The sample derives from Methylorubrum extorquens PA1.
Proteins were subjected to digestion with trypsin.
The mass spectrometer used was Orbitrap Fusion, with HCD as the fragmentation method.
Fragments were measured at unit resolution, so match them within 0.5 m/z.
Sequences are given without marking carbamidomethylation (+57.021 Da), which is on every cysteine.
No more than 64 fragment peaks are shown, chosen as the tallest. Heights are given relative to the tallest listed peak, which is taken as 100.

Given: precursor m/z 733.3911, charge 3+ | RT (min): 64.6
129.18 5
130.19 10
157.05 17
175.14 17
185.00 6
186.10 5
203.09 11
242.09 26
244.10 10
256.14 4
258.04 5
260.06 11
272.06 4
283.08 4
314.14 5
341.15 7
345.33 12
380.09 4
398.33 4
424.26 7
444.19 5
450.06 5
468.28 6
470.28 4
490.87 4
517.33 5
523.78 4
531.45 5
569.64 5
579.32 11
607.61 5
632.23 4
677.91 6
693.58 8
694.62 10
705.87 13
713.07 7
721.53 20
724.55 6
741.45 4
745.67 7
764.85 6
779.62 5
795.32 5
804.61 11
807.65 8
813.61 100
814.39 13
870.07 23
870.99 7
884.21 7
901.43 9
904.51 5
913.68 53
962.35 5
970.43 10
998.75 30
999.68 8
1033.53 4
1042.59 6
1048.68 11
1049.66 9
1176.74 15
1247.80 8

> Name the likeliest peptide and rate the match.
1. TTGISLPSGHAQGALLEQVYR: 0.99

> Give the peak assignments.
y1-H2O (157.05) | y1 (175.14) | b2 (203.09) | b3-H2O (242.09) | b3 (260.06) | a4 (345.33) | y5 (694.62) | y13 2+ (721.53) | y14 2+ (764.85) | y15-H2O 2+ (804.61) | y6 (807.65) | y15 2+ (813.61) | y16 2+ (870.07) | y17 2+ (913.68) | y18 2+ (970.43) | y19 2+ (998.75) | y9 (1048.68) | y9 M+1 (1049.66) | y10 (1176.74) | y11 (1247.80)

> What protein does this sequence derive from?
Putative fatty acid synthase multidomain protein (RkpA-like wcbR-like) (TK0001_4078, A0A2N9ATX9), residues 297 to 317; number of other genes with the same peptide: 1.

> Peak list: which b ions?
b2 and b3.

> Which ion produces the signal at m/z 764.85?
The ion y14 2+ gives the peak at m/z 764.85; it corresponds to the last 14 residues (SGHAQGALLEQVYR), charge 2+.